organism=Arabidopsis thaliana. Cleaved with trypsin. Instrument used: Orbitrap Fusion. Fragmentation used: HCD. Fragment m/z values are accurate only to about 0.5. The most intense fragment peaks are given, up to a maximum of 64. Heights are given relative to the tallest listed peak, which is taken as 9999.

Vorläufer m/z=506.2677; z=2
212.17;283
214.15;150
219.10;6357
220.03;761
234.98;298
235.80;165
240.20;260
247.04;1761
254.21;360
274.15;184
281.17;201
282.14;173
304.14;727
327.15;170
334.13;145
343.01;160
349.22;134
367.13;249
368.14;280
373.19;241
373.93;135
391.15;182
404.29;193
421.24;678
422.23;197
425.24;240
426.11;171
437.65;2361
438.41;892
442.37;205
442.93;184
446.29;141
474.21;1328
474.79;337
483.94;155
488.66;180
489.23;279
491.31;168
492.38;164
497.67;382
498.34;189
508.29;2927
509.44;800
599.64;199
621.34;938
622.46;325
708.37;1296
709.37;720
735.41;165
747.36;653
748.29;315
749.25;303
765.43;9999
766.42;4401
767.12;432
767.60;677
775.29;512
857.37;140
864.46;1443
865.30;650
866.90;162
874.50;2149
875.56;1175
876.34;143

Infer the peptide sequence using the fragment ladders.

A precursor at m/z 506.2677 with charge 2+ means a neutral mass of 1010.521 Da.

Starting from water plus a proton (19.018), the y series reads from the C-terminus:
y 421.24: +402.22 = a stretch that the mass alone does not identify
y 508.29: +87.05 = S
y 621.34: +113.05 = L/I
y 708.37: +87.03 = S
y 765.43: +57.06 = G
y 864.46: +99.03 = V
From the last y ion up to MH+: 147.07 = perhaps F, or M(+15.99)

The b series is read from the N-terminus and starts from a proton (1.007):
b2 247.04: +246.03 = a gap that fits D + M, or F + V, or M(+15.99) + V (order open)
b3 304.14: +57.10 = G

Partial sequence: (147.07 Da)VGSLS(402.22 Da). Mass does not tell L from I, so L stands for either.

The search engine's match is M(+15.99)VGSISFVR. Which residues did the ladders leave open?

M(+15.99) accounts for the 147.07 gap (calc. 147.035).
FVR accounts for the 402.22 gap (calc. 402.238).
Its calculated mass is 1010.522 Da, and the precursor gives 1010.521.

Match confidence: near certain
Labelled peaks: y_7 = 765.43; a_2 = 219.10; y_7 M+1 = 766.42; y_4 = 508.29; b_2 = 247.04; y_8 = 864.46; y_6 = 708.37; y_5 = 621.34; y_4 M+1 = 509.44; b_3 = 304.14; y_6 M+1 = 709.37; y_3 = 421.24; y_7-H2O = 747.36; y_8 M+1 = 865.30; y_5 M+1 = 622.46; b_4-H2O = 373.19; y_3 M+1 = 422.23